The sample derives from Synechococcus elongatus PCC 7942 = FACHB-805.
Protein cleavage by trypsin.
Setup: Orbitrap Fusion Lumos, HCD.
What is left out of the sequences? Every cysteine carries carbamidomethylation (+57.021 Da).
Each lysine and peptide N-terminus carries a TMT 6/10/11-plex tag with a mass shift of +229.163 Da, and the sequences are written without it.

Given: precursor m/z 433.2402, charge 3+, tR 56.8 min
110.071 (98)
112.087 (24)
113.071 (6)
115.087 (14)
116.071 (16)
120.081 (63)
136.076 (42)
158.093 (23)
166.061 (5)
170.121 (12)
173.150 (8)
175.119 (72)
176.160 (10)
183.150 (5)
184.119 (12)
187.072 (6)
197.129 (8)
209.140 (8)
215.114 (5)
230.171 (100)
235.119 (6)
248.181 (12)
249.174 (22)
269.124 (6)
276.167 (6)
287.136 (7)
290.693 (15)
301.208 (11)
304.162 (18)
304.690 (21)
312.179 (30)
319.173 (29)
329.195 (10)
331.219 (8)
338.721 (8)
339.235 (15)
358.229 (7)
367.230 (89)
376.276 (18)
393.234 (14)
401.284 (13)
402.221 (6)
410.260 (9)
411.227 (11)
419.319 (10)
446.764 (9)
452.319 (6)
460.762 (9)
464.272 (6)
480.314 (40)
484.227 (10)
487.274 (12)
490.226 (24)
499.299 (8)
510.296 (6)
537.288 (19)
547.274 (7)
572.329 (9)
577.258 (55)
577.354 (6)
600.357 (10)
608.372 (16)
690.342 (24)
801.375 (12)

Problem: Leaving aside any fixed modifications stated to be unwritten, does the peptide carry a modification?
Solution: None to report.

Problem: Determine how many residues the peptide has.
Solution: 9 residues long.

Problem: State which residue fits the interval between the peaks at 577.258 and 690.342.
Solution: The match is leucine or isoleucine (L/I): gap 113.084, residue mass 113.084.

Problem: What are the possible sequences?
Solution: {"HLQLSGEER": "99%"}

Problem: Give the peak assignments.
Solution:
110.07 → immonium H
112.09 → immonium R-NH3
158.09 → y1-NH3
175.12 → y1
184.12 → b1²⁺
187.07 → internal GE
230.17 → whole tag
287.14 → y2-NH3
304.16 → y2
304.69 → b3²⁺
339.24 → a1
367.23 → b1
452.32 → a2
480.31 → b2
490.23 → y4
577.26 → y5
608.37 → b3
690.34 → y6
801.38 → y7-NH3

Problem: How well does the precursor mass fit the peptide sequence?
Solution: Taking 433.2402 as the calculated m/z, the error equals -0.1 ppm.

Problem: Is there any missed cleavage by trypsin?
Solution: Missed cleavages: none.